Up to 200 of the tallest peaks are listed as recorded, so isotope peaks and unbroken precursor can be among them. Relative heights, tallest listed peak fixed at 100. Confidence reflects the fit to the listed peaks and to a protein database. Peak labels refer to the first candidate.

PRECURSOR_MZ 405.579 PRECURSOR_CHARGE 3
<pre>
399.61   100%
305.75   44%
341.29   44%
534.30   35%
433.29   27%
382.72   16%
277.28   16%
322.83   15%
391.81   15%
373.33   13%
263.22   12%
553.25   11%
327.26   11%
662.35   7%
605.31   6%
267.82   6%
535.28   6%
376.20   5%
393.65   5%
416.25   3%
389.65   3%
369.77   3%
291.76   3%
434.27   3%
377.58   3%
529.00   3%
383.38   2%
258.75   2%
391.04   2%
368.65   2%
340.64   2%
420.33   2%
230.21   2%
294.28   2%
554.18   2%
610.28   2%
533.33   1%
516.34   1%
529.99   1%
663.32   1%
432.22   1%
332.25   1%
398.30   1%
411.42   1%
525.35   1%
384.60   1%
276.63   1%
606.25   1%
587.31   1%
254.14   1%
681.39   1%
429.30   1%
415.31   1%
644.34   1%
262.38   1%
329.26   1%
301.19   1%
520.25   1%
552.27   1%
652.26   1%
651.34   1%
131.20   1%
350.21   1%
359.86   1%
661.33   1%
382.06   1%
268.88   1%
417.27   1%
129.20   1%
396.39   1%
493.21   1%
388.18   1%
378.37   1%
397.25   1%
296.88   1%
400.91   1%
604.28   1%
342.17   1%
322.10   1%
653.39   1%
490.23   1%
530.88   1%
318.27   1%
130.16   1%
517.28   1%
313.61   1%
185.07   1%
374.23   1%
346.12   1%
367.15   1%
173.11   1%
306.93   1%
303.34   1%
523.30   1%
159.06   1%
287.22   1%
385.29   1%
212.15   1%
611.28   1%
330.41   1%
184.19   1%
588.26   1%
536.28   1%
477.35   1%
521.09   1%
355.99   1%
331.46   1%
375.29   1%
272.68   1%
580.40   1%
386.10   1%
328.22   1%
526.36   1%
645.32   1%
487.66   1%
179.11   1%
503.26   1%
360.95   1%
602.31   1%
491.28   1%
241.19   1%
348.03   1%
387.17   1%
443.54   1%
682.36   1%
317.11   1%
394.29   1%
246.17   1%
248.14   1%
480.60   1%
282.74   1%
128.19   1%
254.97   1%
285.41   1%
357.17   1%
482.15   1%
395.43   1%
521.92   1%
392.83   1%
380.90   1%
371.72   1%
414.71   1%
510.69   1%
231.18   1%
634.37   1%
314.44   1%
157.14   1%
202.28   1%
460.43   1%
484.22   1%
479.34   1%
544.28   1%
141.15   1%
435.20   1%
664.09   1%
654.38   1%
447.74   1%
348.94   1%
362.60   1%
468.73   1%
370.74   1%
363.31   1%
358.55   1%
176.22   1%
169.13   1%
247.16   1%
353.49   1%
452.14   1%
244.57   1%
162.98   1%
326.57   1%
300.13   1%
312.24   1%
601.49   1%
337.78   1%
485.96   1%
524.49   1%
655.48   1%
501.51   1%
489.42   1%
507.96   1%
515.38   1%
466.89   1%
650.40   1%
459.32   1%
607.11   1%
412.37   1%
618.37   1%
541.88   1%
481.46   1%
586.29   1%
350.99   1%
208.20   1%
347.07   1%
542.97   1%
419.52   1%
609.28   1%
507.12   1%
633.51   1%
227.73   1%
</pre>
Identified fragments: b3++ 277.28, b4++ 305.75, y5-H2O++ 322.83, b5++ 341.29, y1 376.20, b6-H2O++ 382.72, b6++ 391.81, precursor-H2O+++ 399.61, y2 433.29, y2 iso1 434.27, y3 534.30, b3 553.25, b3 iso1 554.18, y4 605.31, y4 iso1 606.25, y5 662.35, y5 iso1 663.32
Candidate: [TMT6plex]-VSHGATGK[TMT6plex]
Est. probability: 0.99
Molecular formula: C47[13C]8H93N13[15N]2O15; Calculated monoisotopic mass: 1213.7185 Da; Bonds covered: 5 of 7; From protein: Argininosuccinate synthase (Ass1, P09034); Protein positions: 114-121; Order not shown by the fragments: V1-H3

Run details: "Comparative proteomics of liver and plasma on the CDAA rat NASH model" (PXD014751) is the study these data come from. Species: Rattus norvegicus. Digestion protease: trypsin. Instrument = Orbitrap Fusion Lumos; fragmentation = CID. Expect fragment mass errors of up to 0.5 m/z.